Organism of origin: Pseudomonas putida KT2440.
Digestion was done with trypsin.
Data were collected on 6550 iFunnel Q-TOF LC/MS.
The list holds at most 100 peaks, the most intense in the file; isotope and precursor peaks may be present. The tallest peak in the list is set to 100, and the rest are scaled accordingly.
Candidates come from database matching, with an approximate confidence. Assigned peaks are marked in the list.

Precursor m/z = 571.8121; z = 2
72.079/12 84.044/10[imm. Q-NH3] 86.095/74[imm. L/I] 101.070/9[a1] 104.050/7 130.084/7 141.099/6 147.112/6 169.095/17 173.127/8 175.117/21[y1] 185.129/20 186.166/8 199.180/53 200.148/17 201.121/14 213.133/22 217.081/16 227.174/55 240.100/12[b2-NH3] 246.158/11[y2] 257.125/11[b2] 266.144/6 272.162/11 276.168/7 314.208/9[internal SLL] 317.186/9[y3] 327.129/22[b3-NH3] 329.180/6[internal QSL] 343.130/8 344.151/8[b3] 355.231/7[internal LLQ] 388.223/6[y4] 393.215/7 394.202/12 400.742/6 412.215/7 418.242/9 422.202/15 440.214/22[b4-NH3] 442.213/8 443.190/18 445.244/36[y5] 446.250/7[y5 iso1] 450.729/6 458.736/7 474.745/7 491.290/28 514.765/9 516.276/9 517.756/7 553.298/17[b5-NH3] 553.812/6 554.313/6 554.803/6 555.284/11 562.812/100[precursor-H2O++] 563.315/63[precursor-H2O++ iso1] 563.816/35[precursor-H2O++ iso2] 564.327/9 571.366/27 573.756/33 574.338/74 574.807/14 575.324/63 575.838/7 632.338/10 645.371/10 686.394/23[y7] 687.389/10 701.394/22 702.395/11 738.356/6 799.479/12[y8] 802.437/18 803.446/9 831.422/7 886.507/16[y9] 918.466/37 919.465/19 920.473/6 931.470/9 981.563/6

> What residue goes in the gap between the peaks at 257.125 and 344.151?
Here the gap is 87.026, a match for serine (S) with its residue mass of 87.032.

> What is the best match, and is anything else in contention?
QQSLLQGAAAR [very strong, 99%]

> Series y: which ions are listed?
y1, y2, y3, y4, y5, y7, y8 and y9.

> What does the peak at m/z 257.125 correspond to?
The peak at m/z 257.125 is b2: the first 2 residues (QQ), charge 1+.

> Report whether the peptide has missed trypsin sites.
None were missed.